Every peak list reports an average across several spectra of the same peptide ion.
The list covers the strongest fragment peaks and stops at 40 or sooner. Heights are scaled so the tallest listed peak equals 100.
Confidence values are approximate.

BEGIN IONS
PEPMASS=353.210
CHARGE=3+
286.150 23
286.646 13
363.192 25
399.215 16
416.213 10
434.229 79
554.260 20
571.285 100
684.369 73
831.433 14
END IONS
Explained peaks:
| m/z | ion |
|---|---|
| 363.192 | y3 |
| 434.229 | y4 |
| 571.285 | y5 |
| 286.150 | y5++ |
| 684.369 | y6 |
| 831.433 | y7 |
| 416.213 | y4-H2O |
| 554.260 | y5-NH3 |
Best match: LIFLHATSR - very high, 99%
Calculated monoisotopic mass: 1056.6080 Da; Explained intensity: 92%; Bonds covered: 5 of 8; Order not shown by the fragments: T7-R9

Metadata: The sample was obtained from Zea mays. Fragmented by CID.